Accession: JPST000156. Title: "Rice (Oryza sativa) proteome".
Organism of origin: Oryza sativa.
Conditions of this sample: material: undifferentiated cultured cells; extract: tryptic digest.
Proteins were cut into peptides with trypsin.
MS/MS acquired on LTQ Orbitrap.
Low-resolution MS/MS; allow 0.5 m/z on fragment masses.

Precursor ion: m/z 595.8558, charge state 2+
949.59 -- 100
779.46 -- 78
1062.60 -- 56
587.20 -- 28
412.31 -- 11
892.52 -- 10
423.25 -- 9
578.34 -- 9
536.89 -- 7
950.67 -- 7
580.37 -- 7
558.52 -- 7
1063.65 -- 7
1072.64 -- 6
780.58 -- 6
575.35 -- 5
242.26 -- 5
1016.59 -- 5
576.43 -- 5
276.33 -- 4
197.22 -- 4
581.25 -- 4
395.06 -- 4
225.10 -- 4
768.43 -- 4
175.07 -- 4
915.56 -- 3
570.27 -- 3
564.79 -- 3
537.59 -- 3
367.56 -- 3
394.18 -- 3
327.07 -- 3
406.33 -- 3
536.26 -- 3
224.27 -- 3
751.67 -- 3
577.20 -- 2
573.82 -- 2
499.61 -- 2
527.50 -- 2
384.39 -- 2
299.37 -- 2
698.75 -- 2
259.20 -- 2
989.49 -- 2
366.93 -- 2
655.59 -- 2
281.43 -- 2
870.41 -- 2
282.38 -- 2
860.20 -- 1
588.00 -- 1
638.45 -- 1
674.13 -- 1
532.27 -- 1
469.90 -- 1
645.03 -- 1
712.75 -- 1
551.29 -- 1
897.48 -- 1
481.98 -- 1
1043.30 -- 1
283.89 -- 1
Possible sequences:
1) KLGLWGLFTR	99%
Modified residues: none | Error: -0.1 ppm | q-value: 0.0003 | Precursor neutral mass: 1189.697 Da | Order not shown by the fragments: W5-G6
Annotated peaks: 175.07 -> y1+ +R; 276.33 -> y2+ +T; 423.25 -> y3+ +F; 536.26 -> y4+ +L; 779.46 -> y6+ +WG; 892.52 -> y7+ +L; 949.59 -> y8+ +G; 1062.60 -> y9+ +L; 242.26 -> b2+ +KL; 412.31 -> b4+ +GL; 768.43 -> b7+ +WGL; 915.56 -> b8+ +F; 1016.59 -> b9+ +T; 575.35 -> y5-H2O+; 224.27 -> b2-H2O+; 225.10 -> b2-NH3+; 580.37 -> b5-H2O+; 587.20 -> precursor-H2O++; 780.58 -> y6+ 13C; 950.67 -> y8+ 13C; 1063.65 -> y9+ 13C